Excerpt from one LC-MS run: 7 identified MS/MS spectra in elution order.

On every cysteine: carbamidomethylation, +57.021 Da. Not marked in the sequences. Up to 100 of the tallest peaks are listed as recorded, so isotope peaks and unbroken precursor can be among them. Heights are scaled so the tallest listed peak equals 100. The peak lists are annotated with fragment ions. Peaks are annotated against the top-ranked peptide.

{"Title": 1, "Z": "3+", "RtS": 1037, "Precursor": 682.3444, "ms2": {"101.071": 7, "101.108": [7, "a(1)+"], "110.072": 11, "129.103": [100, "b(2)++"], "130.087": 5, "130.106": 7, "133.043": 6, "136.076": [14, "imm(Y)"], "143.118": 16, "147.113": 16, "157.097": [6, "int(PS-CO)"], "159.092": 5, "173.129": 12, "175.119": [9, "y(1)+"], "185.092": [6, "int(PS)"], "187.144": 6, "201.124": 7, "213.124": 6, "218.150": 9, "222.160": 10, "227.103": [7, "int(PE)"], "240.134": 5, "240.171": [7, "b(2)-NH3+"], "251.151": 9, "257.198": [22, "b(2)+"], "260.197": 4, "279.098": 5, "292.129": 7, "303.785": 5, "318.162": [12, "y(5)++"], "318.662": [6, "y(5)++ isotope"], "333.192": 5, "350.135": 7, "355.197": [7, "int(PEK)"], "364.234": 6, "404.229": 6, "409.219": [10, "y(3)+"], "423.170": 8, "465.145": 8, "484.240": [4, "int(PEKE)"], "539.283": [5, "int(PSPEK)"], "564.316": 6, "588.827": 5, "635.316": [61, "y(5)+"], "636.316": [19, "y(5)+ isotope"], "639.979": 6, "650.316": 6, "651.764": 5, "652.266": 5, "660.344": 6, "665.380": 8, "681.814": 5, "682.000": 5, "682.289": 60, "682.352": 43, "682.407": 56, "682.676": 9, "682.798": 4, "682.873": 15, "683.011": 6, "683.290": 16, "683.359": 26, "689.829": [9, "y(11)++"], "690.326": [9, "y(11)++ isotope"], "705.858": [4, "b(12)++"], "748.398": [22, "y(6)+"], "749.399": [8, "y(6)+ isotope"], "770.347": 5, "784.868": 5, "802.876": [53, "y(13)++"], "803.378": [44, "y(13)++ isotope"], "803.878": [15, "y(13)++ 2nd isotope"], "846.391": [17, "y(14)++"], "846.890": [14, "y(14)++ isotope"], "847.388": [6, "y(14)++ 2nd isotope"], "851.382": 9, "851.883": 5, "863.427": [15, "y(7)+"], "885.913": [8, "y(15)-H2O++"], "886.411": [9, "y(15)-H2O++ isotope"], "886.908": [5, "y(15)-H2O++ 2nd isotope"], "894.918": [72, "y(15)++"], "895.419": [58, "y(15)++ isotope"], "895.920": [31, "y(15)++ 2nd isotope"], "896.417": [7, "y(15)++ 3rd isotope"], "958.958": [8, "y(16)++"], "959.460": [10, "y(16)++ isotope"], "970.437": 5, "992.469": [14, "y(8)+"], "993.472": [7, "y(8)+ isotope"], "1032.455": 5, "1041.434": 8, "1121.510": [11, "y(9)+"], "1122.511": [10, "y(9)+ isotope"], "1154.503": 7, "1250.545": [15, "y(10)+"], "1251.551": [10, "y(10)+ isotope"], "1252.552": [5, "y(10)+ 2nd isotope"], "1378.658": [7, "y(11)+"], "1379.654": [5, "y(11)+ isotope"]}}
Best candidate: KKPSPEKEEEDLPEYAR (confidence 99%)

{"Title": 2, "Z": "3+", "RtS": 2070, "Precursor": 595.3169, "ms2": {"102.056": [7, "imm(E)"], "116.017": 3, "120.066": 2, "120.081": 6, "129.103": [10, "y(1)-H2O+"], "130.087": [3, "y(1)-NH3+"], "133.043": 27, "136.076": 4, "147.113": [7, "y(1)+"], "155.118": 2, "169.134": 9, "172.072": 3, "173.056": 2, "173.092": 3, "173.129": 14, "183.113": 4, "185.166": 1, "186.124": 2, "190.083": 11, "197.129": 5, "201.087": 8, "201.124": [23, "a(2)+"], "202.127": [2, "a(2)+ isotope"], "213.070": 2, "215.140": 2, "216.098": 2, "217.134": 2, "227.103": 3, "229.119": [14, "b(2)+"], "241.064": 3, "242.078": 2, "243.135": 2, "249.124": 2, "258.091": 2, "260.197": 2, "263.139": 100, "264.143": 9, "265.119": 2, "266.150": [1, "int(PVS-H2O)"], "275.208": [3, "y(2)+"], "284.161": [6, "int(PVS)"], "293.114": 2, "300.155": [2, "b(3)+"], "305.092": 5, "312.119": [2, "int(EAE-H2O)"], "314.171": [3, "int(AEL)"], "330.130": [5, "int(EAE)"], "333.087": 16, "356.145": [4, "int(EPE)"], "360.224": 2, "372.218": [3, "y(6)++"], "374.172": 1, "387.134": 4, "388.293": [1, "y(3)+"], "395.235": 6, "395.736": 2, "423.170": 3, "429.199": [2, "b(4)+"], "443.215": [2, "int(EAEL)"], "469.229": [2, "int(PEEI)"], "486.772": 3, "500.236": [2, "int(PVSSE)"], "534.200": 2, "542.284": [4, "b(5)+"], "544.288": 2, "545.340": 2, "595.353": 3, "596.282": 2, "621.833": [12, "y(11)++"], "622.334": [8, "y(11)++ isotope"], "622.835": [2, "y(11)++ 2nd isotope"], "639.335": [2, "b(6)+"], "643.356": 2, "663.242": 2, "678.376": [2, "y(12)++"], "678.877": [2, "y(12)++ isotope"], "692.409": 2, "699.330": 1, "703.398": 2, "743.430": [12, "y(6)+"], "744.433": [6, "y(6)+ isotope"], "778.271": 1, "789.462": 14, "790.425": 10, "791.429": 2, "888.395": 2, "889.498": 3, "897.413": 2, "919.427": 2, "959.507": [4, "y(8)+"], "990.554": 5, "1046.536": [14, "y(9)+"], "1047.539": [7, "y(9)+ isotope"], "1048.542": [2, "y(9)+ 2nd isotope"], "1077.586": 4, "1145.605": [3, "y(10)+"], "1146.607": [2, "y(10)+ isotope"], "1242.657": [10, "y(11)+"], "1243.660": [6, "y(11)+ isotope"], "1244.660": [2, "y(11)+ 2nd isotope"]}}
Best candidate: VEAELPVSSEPEEIKK (confidence 99%)

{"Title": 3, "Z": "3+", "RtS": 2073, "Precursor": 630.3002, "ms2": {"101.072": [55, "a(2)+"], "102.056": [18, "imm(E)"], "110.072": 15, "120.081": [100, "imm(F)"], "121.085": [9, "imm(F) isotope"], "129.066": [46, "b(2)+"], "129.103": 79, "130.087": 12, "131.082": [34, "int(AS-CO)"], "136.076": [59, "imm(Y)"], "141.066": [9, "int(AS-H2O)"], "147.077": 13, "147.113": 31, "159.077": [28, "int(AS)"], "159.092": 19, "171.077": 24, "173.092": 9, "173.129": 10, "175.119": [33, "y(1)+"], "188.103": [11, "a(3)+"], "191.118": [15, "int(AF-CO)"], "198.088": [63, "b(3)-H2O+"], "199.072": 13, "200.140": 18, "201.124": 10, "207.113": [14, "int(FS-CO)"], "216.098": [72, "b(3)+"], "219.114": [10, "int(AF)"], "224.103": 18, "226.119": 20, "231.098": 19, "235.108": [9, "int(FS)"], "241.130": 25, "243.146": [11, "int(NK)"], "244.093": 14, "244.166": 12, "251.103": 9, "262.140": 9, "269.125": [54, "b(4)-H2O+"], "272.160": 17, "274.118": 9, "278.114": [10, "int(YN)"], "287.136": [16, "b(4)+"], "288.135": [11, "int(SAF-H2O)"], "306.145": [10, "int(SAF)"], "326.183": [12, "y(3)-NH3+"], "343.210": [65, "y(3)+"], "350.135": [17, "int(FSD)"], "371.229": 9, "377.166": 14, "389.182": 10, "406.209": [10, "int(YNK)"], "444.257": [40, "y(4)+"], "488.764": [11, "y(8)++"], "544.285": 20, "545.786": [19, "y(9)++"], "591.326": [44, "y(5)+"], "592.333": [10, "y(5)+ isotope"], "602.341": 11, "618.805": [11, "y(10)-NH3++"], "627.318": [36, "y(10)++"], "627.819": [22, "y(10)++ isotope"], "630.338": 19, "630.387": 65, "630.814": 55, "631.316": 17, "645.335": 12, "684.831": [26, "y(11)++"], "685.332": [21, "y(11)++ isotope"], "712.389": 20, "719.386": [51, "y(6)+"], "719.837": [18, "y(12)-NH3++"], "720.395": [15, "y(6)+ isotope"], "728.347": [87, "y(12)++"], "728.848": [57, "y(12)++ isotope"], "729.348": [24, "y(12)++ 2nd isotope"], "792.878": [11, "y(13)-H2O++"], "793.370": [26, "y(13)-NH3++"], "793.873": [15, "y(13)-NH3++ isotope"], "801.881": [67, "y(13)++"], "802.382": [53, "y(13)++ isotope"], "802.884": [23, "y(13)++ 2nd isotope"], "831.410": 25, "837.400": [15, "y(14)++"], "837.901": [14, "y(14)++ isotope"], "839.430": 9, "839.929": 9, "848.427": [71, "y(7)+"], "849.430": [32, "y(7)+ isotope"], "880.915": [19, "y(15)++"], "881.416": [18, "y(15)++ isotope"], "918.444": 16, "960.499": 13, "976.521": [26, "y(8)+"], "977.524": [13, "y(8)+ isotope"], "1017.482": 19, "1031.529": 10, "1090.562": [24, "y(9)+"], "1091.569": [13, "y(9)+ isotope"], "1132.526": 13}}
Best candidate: GASAFSDYNKEQFTPAR (confidence 99%)

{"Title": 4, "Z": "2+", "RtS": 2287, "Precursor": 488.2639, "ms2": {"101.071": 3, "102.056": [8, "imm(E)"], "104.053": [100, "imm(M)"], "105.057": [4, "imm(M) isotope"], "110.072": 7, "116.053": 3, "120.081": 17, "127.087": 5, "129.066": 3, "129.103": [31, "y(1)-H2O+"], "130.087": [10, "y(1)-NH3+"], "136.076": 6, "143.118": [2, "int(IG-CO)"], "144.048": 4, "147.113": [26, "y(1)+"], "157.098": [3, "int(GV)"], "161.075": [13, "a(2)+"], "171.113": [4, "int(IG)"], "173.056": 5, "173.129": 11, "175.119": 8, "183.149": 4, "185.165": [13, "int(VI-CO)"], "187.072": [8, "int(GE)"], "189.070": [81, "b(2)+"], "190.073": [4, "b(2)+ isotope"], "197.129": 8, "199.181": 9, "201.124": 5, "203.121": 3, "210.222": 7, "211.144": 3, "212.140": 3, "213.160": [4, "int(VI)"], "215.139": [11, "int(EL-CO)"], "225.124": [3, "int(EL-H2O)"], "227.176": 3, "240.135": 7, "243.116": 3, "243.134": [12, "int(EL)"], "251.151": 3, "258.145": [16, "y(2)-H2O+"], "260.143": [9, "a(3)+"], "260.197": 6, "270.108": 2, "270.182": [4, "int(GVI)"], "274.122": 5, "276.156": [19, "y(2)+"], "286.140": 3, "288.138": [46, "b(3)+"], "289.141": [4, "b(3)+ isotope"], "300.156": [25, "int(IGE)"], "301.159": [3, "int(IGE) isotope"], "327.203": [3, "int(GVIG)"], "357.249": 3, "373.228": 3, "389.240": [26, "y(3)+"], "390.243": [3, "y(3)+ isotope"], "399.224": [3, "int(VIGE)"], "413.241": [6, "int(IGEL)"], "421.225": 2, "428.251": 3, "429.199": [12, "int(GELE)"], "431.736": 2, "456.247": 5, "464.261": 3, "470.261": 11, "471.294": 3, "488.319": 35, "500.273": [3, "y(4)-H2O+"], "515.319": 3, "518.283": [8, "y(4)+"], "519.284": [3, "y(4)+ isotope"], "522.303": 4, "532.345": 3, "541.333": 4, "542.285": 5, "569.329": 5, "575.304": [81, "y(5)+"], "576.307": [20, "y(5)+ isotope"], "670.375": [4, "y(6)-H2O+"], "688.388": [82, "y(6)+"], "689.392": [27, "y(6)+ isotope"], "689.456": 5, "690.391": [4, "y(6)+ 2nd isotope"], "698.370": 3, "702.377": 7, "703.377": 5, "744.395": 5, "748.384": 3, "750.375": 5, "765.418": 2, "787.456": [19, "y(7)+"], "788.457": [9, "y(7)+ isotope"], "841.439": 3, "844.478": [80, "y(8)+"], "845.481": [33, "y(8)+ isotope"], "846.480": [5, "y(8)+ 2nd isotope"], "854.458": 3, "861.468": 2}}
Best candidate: MGVIGELEK (confidence 99%)

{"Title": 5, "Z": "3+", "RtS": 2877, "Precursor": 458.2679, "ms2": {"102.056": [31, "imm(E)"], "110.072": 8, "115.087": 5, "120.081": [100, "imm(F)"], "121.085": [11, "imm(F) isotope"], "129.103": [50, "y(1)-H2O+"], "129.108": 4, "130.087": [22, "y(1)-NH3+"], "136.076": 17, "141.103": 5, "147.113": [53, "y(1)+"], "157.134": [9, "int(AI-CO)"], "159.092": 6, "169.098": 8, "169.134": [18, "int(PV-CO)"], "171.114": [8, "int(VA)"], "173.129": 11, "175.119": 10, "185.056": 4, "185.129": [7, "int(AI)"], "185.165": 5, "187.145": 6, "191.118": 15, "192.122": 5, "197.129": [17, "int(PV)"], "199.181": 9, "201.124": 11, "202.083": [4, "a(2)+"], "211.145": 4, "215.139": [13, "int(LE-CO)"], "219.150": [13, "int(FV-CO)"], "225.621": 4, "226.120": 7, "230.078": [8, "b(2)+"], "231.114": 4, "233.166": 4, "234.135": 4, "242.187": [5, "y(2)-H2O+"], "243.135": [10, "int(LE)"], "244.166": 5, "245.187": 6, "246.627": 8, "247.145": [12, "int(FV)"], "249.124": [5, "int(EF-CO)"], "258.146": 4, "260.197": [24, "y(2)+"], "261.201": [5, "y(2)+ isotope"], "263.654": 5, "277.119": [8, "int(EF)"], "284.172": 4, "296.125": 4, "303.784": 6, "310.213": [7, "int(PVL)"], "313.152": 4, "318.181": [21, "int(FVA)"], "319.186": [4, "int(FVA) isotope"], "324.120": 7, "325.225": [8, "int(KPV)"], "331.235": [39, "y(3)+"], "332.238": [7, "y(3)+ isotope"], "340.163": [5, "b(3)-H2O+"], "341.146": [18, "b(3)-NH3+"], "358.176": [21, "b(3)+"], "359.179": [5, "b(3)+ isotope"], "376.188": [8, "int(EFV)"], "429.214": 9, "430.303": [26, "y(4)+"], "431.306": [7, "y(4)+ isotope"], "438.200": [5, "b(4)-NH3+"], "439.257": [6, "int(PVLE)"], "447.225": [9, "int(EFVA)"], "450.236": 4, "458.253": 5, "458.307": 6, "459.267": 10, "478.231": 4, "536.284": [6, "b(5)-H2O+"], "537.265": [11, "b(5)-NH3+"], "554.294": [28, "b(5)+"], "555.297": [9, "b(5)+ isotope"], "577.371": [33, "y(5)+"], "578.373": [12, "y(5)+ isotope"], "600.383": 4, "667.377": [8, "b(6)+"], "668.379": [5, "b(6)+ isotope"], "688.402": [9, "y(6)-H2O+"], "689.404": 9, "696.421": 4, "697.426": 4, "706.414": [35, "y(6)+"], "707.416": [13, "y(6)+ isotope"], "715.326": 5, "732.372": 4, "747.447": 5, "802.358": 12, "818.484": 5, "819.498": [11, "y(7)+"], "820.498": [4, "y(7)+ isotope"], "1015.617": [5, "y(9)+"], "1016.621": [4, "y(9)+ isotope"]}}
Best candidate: NDKPVLEFVAIK (confidence 99%)

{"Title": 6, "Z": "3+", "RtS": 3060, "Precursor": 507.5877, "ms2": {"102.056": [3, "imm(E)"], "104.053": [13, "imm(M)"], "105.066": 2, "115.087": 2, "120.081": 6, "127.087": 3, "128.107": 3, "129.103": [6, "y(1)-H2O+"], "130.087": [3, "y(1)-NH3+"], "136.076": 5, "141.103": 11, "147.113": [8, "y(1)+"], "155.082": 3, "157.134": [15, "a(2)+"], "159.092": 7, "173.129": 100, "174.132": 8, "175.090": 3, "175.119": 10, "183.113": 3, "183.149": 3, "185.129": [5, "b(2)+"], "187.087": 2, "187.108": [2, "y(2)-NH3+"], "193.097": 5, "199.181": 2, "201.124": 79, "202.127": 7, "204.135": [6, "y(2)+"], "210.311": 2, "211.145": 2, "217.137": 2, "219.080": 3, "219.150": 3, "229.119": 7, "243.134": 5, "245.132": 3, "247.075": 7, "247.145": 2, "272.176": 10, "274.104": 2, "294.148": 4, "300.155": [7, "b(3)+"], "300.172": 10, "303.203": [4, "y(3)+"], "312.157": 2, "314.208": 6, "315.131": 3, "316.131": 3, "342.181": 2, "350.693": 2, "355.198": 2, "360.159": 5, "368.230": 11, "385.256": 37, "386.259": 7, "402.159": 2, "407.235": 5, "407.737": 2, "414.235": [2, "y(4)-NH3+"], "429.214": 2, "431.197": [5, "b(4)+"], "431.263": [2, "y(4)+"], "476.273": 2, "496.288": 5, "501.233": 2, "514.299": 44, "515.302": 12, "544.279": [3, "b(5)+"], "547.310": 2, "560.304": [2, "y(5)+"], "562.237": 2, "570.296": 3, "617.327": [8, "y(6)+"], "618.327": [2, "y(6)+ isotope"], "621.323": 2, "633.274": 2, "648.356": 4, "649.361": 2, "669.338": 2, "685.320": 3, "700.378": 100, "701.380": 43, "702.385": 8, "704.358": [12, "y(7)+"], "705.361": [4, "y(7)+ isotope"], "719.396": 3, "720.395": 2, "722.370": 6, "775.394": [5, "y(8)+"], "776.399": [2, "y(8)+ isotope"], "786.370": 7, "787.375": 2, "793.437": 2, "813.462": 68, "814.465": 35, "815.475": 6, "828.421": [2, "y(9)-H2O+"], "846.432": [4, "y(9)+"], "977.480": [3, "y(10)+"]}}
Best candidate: ALDMIMAASGEQVGK (confidence 90%)

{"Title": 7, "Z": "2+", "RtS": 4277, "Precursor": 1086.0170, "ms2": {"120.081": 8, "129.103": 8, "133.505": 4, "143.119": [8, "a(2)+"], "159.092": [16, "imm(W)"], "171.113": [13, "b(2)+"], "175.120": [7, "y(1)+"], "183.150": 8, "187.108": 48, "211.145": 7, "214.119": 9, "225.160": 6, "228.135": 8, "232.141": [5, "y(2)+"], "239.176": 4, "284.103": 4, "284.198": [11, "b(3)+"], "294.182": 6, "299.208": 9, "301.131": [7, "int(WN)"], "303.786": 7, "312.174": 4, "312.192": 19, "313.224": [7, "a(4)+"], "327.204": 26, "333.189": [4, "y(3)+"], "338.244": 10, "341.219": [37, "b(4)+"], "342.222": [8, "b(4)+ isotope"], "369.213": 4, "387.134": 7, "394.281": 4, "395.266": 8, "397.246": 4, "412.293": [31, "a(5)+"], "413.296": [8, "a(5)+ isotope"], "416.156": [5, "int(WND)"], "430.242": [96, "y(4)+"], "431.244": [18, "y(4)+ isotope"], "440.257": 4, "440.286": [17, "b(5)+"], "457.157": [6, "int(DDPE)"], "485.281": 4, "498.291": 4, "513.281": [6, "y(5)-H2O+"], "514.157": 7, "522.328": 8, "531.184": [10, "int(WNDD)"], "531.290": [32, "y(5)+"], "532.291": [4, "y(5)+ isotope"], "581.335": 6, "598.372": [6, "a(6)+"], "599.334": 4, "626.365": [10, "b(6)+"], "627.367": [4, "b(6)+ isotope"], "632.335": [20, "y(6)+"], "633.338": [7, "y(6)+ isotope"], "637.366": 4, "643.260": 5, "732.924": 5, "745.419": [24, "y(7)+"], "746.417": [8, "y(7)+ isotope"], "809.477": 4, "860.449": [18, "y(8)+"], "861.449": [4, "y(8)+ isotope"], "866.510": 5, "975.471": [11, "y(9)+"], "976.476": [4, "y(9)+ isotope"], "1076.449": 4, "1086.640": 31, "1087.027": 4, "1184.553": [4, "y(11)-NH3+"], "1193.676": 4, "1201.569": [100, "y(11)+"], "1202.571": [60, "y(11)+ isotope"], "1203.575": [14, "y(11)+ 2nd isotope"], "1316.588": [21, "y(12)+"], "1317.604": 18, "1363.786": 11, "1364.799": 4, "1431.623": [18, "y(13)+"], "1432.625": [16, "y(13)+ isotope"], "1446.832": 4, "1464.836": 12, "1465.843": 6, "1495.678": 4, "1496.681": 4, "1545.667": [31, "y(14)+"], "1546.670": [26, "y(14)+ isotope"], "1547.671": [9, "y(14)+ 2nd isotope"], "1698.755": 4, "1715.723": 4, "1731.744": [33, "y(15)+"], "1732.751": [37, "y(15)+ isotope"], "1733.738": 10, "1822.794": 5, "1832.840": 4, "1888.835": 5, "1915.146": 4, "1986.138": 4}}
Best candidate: GLLGVWNDDPEDDLTTPTGR (confidence 99%)

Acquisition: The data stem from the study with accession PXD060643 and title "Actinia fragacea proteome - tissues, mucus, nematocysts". Organism of origin: Actinia fragacea. Proteome survey of the sea anemone Actinia fragacea, comparing the venomous nematocyst extract with four tissues (acrorhagi, tentacles, mesenteric filaments, column) and mucus secretion. Nematocysts were isolated from pooled tentacles of specimen batches, and tissues and mucus were dissected from three specimens, to catalogue toxins, antimicrobial peptides and other bioactive proteins. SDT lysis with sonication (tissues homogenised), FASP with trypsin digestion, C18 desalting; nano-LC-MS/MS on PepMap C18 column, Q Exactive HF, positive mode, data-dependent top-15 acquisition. Conditions of this sample: extract: SDT buffer protein extract, trypsin digest. The peptides result from digestion with trypsin. Data were collected with HCD fragmentation on Q Exactive HF.